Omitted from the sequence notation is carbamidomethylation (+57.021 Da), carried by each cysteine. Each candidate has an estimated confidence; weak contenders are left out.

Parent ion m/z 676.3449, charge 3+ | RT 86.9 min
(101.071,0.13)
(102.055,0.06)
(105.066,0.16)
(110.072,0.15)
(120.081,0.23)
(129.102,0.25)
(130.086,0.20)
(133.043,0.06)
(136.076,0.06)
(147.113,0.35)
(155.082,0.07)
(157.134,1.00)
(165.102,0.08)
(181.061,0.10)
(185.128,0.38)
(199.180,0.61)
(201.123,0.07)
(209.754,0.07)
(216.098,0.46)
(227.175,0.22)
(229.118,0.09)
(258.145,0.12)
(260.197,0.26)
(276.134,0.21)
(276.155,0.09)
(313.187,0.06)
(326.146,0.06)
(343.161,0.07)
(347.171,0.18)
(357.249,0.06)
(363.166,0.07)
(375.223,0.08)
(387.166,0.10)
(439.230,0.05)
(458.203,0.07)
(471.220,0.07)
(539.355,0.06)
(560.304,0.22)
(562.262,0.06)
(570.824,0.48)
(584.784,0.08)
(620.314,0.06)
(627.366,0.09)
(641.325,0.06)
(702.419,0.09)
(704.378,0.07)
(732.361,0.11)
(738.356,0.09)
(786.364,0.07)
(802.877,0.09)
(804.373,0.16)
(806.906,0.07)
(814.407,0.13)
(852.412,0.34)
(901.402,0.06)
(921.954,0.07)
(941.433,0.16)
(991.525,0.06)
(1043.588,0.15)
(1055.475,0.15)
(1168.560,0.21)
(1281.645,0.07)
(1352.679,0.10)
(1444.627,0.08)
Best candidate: ALSQFQAILNHEN[Deamidated]GNLEK (prob. 98%)
Modifications: deamidation on N13; Formula: C88H139N25O30; Monoisotopic mass: 2026.0120 Da; Error: +0.4 ppm; Intensity explained: 65%; Protein match: TRPM8 channel-associated factor 2 (TCAF2, A6NFQ2); Position in protein: 417-434; Taxon: Homo sapiens
Labelled peaks: 157.134 a2, 199.180 int(IL-CO), 216.098 int(SQ), 185.128 b2, 147.113 y1, 129.102 y1-H2O, 120.081 Imm-F, 560.304 y5, 227.175 int(IL), 276.134 int(QF), 1168.560 y10, 130.086 y1-NH3, 347.171 int(FQA), 941.433 y8, 804.373 y7, 110.072 Imm-H, 1055.475 y9, 814.407 y14 2+, 101.071 Imm-Q, 258.145 y2-H2O, 732.361 y13-NH3 2+, 276.155 y2, 584.784 y10 2+, 786.364 y7-H2O, 201.123 int(LS), 363.166 int(SQF), 1281.645 y11, 921.954 y16 2+, 471.220 y8 2+, 102.055 Imm-E, 313.187 int(QAI), 641.325 y11 2+

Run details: Sample organism: Homo sapiens. The peptides result from digestion with trypsin. The method of fragmentation was HCD.